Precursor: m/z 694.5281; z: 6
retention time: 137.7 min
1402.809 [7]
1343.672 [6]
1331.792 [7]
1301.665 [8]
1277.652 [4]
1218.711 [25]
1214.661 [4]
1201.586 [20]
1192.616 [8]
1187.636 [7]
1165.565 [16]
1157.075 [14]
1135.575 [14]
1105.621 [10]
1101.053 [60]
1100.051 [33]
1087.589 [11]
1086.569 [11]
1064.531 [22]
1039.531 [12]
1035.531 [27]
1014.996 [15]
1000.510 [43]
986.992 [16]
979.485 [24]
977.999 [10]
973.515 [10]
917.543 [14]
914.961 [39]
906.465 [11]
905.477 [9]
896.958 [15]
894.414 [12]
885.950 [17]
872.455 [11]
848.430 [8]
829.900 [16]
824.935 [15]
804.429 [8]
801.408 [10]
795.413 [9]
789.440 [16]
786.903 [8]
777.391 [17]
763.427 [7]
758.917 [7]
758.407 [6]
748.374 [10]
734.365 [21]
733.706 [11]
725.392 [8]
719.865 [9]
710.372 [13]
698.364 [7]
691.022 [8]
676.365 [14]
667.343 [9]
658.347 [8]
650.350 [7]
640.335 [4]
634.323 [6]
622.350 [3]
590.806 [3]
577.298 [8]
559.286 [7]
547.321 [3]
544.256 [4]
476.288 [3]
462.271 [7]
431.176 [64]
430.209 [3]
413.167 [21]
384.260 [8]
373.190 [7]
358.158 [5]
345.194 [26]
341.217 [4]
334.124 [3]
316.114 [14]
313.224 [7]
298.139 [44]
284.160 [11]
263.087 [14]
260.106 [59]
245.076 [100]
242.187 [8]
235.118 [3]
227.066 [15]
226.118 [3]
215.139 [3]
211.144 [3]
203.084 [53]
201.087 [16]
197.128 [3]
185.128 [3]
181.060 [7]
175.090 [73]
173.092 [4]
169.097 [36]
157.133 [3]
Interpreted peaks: 263.09: y(2) | 334.12: y(3) | 431.18: y(4) | 544.26: y(5) | 824.94: y(15)++ | 1301.67: y(35)+++ | 203.08: b(2) | 260.11: b(3) | 373.19: b(4) | 430.21: b(5) | 905.48: b(17)++ | 986.99: b(18)++ | 1101.05: b(20)++ | 734.37: b(20)+++ | 1165.57: b(21)++ | 777.39: b(21)+++ | 872.46: b(24)+++ | 245.08: y(2)-H2O | 316.11: y(3)-H2O | 413.17: y(4)-H2O | 1201.59: y(11)-H2O | 1086.57: y(20)-H2O++ | 896.96: b(17)-NH3++ | 978.00: b(18)-H2O++ | 1157.08: b(21)-NH3++ | 175.09: a(2) | 345.19: a(4) | 157.13: internal AI-CO | 169.10: internal PA | 173.09: internal EA-CO | 185.13: internal AI | 197.13: internal IT-H2O | 201.09: internal EA | 211.14: internal LP | 215.14: internal IT | 235.12: internal PH | 242.19: internal IK | 298.14: internal PAE | 341.22: internal GLGL | 358.16: internal LDE | 462.27: internal IKGY
Call: MAGLGLYGHYVRPHVGTYLDEAITSIKGYLDKVLPAED
How sure: 0.90
Other possibilities: nothing close
Formula: C190H293N47O56S | Precursor error: +0.1 ppm | Share of listed intensity explained: 55% | Cleavages seen: 14 of 37 | Protein: Apolipoprotein A-II (LOC106605687, A0A1S3RYP1) | Residues: 148-185 | Protein's organism: Salmo salar | Precursor neutral mass: 4161.125 Da

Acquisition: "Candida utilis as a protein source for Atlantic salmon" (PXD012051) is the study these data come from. Source organism: Salmo salar. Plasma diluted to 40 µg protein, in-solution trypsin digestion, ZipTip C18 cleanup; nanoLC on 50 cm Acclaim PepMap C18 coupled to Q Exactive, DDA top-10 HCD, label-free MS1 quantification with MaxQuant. Conditions of this sample: material: blood plasma. Proteolysis: trypsin. Analysis was carried out on Q Exactive.